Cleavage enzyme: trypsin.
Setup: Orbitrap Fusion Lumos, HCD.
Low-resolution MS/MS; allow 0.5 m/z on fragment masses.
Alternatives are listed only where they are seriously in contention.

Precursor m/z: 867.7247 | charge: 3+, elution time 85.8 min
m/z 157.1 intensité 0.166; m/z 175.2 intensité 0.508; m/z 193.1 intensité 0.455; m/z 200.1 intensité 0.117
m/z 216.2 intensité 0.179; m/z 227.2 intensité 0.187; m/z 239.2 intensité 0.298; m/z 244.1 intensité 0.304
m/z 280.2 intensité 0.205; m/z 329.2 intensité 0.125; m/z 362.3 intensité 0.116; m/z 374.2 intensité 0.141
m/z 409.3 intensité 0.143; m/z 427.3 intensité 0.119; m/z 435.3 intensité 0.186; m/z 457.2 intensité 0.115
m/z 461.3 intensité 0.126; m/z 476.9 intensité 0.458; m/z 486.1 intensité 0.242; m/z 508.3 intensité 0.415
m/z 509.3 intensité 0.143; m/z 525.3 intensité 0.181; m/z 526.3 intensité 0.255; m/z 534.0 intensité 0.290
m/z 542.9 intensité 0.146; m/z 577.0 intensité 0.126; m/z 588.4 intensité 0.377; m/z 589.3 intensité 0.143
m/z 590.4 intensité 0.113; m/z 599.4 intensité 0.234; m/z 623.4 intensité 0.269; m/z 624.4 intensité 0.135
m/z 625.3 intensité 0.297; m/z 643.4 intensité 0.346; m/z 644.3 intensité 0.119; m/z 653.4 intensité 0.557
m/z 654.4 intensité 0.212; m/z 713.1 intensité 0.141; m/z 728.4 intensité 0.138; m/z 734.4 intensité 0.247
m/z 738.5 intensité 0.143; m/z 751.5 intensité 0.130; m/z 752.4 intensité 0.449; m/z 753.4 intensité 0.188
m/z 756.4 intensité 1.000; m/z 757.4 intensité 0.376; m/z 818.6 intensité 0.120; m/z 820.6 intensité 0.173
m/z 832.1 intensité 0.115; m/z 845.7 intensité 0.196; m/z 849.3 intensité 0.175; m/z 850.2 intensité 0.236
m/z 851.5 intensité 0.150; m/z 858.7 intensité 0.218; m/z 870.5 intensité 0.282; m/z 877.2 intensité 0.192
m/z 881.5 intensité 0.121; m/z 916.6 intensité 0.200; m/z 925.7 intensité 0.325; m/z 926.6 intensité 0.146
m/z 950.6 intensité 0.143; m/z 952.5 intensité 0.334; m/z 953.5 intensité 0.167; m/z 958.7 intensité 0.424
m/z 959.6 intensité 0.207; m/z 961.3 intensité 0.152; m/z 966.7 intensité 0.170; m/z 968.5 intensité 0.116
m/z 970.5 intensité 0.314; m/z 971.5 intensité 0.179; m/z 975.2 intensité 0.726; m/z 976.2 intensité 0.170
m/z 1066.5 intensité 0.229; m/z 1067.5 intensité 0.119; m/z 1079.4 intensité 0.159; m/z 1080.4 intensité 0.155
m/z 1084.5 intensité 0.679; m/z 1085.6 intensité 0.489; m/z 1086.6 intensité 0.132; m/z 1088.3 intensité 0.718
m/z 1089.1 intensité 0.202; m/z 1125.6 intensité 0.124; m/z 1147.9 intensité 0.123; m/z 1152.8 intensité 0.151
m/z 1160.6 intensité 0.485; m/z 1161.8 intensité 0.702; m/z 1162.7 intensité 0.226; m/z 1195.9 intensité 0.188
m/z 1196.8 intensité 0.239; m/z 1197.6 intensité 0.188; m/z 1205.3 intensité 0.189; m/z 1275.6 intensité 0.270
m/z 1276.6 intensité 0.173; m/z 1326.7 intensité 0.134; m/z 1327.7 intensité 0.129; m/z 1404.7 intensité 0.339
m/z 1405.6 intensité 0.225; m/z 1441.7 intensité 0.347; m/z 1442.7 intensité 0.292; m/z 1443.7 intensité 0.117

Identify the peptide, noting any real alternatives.
THSDSDILTNIEDPSSHVPEFSSS (confidence 0.99)

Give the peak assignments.
y2 at 193.1, y3 at 280.2, y4 at 427.3, y6 at 653.4, y7 at 752.4, y11 at 1160.6, y12 at 1275.6, y13 at 1404.7, b2 at 239.2, b6 at 643.4, b7 at 756.4, b8++ at 435.3, b9 at 970.5, b9++ at 486.1, b10 at 1084.5, b10++ at 542.9, b11++ at 599.4, b12 at 1326.7, b13 at 1441.7, b17++ at 925.7, b18++ at 975.2, b20++ at 1088.3, b21++ at 1161.8, b22++ at 1205.3, y2-H2O at 175.2, y4-H2O at 409.3, y7-H2O at 734.4, b9-H2O at 952.5, b10-H2O at 1066.5, b17-H2O++ at 916.6, b6 isotope at 644.3, y6 isotope at 654.4, y7 isotope at 753.4, b7 isotope at 757.4, b9-H2O isotope at 953.5, b9 isotope at 971.5, b10 isotope at 1085.6, y12 isotope at 1276.6, b12 isotope at 1327.7, y13 isotope at 1405.6, b13 isotope at 1442.7